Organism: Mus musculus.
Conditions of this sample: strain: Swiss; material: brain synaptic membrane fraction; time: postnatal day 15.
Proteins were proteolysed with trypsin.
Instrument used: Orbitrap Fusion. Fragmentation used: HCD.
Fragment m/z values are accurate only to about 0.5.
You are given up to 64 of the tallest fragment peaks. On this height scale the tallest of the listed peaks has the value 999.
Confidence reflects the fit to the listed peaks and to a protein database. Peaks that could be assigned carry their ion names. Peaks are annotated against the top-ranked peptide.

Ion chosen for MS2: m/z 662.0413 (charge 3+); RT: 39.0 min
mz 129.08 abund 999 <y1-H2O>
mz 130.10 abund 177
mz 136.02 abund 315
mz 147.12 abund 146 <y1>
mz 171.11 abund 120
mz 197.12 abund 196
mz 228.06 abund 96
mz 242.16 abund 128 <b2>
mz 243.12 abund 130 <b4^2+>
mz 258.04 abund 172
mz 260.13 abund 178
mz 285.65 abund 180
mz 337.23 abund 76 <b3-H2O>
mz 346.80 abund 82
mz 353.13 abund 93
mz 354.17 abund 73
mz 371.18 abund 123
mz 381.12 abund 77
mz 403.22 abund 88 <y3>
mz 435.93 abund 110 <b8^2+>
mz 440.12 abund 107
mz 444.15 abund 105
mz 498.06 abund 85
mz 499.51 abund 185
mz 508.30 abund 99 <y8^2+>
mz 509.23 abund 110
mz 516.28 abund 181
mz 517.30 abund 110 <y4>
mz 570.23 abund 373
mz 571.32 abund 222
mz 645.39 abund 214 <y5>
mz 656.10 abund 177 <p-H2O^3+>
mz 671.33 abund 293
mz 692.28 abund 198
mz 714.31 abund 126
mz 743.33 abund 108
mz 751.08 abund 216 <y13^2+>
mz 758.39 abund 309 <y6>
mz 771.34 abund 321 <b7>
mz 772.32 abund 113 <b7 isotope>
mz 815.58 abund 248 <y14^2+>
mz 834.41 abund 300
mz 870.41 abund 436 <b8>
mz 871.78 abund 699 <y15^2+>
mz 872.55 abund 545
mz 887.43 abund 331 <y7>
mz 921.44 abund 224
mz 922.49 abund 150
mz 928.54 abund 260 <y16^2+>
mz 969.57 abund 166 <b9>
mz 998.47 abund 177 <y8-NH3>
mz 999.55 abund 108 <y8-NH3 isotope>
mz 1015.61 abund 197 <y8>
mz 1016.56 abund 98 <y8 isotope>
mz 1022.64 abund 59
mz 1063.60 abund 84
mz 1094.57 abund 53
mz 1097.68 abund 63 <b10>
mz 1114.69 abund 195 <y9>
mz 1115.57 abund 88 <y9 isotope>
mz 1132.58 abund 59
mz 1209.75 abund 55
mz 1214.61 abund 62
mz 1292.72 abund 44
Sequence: KIIEGTEVVQEIQNKQK, probability 99%
PTMs: none; Chemical formula: C86H150N24O29; Protein's organism: Mus musculus; Neutral mass: 1983.102 Da; Residues the ladder does not order: G5-E7, K15-Q16